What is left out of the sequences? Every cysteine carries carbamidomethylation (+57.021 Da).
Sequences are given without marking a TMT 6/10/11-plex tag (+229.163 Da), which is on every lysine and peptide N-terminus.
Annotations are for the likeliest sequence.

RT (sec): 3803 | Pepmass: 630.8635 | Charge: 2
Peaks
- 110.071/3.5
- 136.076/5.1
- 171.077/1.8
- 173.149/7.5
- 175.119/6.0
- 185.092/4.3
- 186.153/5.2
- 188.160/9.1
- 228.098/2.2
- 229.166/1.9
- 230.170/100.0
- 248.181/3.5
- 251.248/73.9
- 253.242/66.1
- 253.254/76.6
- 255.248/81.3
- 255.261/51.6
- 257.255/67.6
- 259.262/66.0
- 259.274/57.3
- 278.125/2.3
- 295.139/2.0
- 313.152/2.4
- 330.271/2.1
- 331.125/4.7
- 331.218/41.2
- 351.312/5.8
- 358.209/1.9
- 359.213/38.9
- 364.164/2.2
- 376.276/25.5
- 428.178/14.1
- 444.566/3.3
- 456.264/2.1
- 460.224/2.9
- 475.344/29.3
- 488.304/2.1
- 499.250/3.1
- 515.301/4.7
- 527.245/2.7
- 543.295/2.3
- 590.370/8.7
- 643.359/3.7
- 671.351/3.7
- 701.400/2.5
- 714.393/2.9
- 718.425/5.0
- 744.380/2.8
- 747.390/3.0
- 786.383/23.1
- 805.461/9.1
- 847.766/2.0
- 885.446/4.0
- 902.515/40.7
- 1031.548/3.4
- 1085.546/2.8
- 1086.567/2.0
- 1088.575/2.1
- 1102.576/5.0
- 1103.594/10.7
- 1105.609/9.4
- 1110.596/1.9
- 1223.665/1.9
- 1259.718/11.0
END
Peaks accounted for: y1+ 376.276, y2+ 475.344, y3+ 590.370, y4+ 718.425, y5+ 805.461, y6+ 902.515, b1+ 359.213, b2+ 456.264, b3+ 543.295, b4+ 671.351, b5+ 786.383, b6+ 885.446, y4-NH3+ 701.400, a1+ 331.218, a3+ 515.301, a4+ 643.359, internal PSQ-H2O 295.139, internal PSQ 313.152, internal SQD 331.125, internal PSQD 428.178, internal PSQDV 527.245, cleaved tag 230.170
Peptide call: EPSQDVK
Estimated probability: 99%
Modified residues: only the fixed ones
Elemental formula: C49[13C]8H95N11[15N]2O18
Calculated monoisotopic mass: 1259.7127 Da
Precursor mass error: -0.2 ppm
Share of listed intensity explained: 35%
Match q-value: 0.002
Observed mass: 1259.712 Da

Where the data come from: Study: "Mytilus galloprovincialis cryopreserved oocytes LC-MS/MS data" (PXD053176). The sample originates from Mytilus galloprovincialis. Experimental condition: material: oocytes; multiplexed conditions: seawater control, DMSO 1.5 M, ethylene glycol 1.5 M, each cryoprotectant with flash freezing or monitored slow freezing; fraction: 1. The proteins were cleaved with trypsin. Acquisition instrument: LTQ Orbitrap Elite.